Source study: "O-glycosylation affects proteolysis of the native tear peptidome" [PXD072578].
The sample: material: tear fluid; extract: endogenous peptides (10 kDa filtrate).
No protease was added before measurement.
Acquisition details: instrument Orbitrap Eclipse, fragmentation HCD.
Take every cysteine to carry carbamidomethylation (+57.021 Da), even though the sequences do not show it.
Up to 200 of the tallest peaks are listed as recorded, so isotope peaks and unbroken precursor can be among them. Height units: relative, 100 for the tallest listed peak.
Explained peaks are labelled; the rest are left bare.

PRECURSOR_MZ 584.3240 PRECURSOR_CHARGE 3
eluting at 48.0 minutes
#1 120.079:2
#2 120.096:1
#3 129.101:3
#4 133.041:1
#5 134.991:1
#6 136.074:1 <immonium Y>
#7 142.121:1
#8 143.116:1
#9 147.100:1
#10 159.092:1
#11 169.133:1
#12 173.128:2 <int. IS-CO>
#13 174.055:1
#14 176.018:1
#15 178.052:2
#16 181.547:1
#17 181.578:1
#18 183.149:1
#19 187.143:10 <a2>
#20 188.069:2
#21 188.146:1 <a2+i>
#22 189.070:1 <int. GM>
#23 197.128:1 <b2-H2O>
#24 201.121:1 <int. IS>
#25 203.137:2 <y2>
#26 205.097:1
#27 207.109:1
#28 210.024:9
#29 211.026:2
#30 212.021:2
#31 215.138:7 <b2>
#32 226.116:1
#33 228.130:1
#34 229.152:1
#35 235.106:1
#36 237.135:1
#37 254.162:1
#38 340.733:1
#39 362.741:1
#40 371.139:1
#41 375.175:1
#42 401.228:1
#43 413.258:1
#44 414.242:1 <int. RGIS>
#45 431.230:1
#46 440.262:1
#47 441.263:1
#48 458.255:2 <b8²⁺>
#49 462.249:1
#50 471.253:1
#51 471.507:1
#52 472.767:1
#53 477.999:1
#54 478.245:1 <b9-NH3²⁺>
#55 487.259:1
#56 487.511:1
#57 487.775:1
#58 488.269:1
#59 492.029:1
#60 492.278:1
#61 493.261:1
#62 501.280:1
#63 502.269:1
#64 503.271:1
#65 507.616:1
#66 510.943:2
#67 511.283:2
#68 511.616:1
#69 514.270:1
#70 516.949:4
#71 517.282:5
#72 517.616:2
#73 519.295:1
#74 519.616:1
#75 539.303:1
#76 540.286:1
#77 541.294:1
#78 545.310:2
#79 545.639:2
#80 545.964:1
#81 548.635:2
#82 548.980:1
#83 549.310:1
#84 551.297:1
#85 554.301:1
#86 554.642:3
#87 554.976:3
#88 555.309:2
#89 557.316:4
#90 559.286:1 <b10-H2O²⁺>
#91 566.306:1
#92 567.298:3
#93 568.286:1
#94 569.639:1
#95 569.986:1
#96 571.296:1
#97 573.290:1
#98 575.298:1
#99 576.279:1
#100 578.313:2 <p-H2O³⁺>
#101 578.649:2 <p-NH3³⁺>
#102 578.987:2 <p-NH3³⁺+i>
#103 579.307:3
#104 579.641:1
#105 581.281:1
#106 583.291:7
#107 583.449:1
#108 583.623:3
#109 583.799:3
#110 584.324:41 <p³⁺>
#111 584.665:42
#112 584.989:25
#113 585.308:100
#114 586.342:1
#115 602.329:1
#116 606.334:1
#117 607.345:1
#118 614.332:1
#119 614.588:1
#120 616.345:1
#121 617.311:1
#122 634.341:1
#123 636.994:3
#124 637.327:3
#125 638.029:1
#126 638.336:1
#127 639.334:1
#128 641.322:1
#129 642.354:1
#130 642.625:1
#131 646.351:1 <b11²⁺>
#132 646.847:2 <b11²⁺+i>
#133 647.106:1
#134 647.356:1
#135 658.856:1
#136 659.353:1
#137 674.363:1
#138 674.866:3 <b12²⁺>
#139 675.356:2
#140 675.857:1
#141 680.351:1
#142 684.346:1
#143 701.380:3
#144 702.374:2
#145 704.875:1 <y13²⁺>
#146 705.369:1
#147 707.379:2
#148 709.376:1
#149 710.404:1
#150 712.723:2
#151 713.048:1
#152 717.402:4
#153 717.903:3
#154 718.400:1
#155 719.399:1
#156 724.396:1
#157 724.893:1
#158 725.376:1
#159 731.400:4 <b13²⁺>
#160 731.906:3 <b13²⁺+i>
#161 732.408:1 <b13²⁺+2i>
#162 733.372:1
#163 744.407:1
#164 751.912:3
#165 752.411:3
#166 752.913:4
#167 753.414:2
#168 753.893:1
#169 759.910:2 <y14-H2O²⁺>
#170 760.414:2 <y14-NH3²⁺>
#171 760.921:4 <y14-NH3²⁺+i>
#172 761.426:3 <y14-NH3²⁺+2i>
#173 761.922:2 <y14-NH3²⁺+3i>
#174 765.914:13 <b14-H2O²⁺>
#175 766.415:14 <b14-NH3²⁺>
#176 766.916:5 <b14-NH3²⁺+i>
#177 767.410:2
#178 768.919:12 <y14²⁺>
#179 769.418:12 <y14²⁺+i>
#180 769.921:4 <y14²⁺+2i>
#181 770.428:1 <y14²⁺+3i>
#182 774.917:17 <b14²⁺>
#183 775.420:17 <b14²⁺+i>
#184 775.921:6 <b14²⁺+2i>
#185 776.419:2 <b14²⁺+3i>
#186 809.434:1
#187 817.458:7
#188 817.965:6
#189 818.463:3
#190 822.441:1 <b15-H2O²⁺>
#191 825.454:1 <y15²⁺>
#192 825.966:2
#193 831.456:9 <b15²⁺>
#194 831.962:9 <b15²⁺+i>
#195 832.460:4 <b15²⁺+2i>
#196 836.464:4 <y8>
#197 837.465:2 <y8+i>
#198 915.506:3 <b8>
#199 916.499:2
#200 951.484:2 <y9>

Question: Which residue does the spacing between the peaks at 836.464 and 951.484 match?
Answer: The peaks are 115.020 apart, matching aspartate (D) with residue mass 115.027.

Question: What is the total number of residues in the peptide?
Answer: 16 residues.

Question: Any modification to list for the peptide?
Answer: No, nothing to report.

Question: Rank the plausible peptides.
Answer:
  TLKRLGMDGYRGISLA [0.99]

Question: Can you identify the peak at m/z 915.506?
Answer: At m/z 915.506 the ion is b8, which denotes the first 8 residues (TLKRLGMD), charge 1+.